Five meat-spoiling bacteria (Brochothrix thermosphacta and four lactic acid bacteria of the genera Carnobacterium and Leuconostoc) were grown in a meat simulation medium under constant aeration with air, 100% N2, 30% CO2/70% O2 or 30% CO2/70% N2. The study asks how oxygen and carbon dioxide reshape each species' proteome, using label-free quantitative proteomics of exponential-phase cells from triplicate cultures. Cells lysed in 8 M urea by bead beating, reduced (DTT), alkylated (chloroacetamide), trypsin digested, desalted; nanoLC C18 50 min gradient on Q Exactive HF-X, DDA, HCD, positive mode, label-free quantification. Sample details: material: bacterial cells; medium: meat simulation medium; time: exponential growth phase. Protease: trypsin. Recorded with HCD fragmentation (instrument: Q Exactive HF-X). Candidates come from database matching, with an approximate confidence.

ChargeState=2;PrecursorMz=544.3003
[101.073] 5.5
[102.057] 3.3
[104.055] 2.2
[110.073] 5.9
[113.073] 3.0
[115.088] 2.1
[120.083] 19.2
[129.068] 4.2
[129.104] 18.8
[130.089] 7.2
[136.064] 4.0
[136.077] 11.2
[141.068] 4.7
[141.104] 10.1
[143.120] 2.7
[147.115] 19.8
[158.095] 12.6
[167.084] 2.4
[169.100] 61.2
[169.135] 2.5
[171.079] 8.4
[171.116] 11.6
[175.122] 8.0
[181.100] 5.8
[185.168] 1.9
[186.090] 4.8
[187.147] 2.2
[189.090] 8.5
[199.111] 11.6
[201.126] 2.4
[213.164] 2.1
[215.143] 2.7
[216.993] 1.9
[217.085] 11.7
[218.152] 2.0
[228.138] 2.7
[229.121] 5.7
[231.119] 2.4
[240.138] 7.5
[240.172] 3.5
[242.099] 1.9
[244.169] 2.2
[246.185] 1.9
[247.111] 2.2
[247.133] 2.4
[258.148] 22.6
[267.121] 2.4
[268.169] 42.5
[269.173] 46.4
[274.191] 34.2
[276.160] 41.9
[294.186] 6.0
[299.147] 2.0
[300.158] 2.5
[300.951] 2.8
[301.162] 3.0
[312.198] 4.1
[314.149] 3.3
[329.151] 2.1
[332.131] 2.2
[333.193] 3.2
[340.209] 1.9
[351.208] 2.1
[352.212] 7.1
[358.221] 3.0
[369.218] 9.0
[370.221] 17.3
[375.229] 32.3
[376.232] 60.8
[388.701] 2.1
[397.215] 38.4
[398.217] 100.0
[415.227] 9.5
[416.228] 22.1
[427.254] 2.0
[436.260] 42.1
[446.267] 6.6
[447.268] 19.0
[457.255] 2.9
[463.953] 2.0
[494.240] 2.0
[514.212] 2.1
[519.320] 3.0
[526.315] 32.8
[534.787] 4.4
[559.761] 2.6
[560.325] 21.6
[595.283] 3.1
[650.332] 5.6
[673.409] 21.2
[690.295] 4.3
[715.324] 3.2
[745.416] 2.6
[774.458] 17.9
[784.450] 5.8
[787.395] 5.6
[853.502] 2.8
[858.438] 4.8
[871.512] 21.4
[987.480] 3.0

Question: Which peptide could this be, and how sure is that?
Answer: TDPTLLNASR (prob. 0.99)

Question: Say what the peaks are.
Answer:
158.095,y1-NH3
175.122,y1
189.090,a2
217.085,b2
333.193,y3
427.254,y8-H2O^2+
436.260,y8^2+
560.325,y5
673.409,y6
774.458,y7
853.502,y8-H2O
871.512,y8

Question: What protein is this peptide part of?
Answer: Signal recognition particle protein (ffh, A0A1D2K7G6, Brochothrix thermosphacta), residues 389 to 398.

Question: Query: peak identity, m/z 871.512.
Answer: m/z: 871.512 | Ion: y8 | Description: the last 8 residues (PTLLNASR), charge 1+

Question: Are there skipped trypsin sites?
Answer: No site was missed.

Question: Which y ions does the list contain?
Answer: y1, y3, y5, y6, y7 and y8.